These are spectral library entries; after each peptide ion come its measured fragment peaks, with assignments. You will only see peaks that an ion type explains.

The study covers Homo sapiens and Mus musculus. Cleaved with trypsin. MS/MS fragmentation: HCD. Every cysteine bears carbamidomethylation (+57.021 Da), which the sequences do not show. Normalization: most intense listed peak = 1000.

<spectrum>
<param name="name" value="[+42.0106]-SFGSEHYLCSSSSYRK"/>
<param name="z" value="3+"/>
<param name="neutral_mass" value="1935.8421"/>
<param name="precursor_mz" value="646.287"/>
<masses>110.071 120.081 129.102 130.050 133.043 136.075 147.113 259.107 553.310 640.336 802.362 830.873 850.346 904.406 963.423 1250.574</masses>
<heights>296 1000 282 96 132 308 81 111 98 363 89 252 117 97 88 79</heights>
<ann>"imm H" "imm F" "y1-18" "b1" "imm C(cam)" "imm Y" "y1" "b2-18" "y4" "y5" "y13^2+" "y14^2+" "b7" "y15^2+" "b8" "y10"</ann>
</spectrum>
Probability correct: 99%

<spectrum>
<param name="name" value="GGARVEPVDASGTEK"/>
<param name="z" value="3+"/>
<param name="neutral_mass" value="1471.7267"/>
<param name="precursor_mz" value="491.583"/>
<masses>129.102 147.113 159.076 169.134 197.130 227.101 258.147 276.156 285.654 325.171 334.180 342.186 413.262 434.221 441.252 521.255 542.306 570.301 592.293 667.351 689.307 707.322 766.415 806.389 881.457</masses>
<heights>208 161 114 221 76 74 108 79 106 63 502 73 85 91 62 229 128 1000 131 162 93 831 87 143 99</heights>
<ann>"y1-18" "y1" "int. AS" "int. PV-28" "int. PV" "int. EP" "y2-18" "y2" "b6^2+" "b7-18^2+" "b7^2+" "b4" "a5" "y4" "b5" "y5" "a6" "b6" "y6" "b7" "y7-18" "y7" "b8" "y8" "b9"</ann>
</spectrum>
Probability correct: 99%

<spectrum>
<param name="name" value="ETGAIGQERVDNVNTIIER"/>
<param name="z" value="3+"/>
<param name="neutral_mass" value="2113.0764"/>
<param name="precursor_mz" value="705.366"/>
<masses>159.076 175.119 203.102 213.087 230.114 231.097 270.108 288.120 331.161 341.145 359.157 417.247 454.229 471.230 530.330 631.380 664.868 728.386 729.390 745.420 784.909 786.369 793.419 812.922 813.415 821.928 844.493 869.464 869.961 878.471 913.989 933.488 942.500 958.531 993.019 1073.556 1138.548 1172.633 1252.591</masses>
<heights>13 48 60 36 14 39 42 28 19 155 52 41 25 12 33 52 41 15 55 118 22 14 81 47 139 1000 26 17 42 377 85 12 444 61 34 21 17 12 35</heights>
<ann>"int. TG" "y1" "a2" "b2-18" "int. TGA" "b2" "b3-18" "b3" "a4" "b4-18" "b4" "y3" "b5-18" "int. GQER" "y4" "y5" "y11^2+" "y6-17" "y12^2+" "y6" "y13-17^2+" "b8" "y13^2+" "y14-18^2+" "y14-17^2+" "y14^2+" "y7" "y15-18^2+" "y15-17^2+" "y15^2+" "y16^2+" "y17-18^2+" "y17^2+" "y8" "y18^2+" "y9" "b11-18" "y10" "b12-18"</ann>
</spectrum>
Probability correct: 99%

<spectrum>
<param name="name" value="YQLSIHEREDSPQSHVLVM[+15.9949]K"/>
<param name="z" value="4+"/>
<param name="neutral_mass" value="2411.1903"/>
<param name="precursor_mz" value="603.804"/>
<masses>110.071 129.102 130.086 136.076 147.113 230.151 275.102 292.129 294.148 393.217 506.306 539.307 571.305 640.993 670.003 707.697 750.375 829.459 904.443</masses>
<heights>127 120 40 1000 78 38 90 277 80 33 50 32 96 37 171 337 51 44 49</heights>
<ann>"imm H" "y1-18" "y1-17" "imm Y" "y1" "y2-64" "b2-17" "b2" "y2" "y3" "y4" "y10-64^2+" "y10^2+" "y16^3+" "y17^3+" "y18^3+" "y19^3+" "y7" "y15^2+"</ann>
</spectrum>
Probability correct: 99%

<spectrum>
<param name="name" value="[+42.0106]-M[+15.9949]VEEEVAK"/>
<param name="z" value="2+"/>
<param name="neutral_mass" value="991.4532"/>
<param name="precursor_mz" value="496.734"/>
<masses>129.102 130.086 147.112 259.090 261.126 289.121 300.155 446.261 557.290 575.302 686.335 704.345</masses>
<heights>119 68 151 39 1000 79 30 131 57 145 172 710</heights>
<ann>"y1-18" "y1-17" "y1" "int. EE" "a2" "b2" "int. EVA" "y4" "y5-18" "y5" "y6-18" "y6"</ann>
</spectrum>
Probability correct: 98%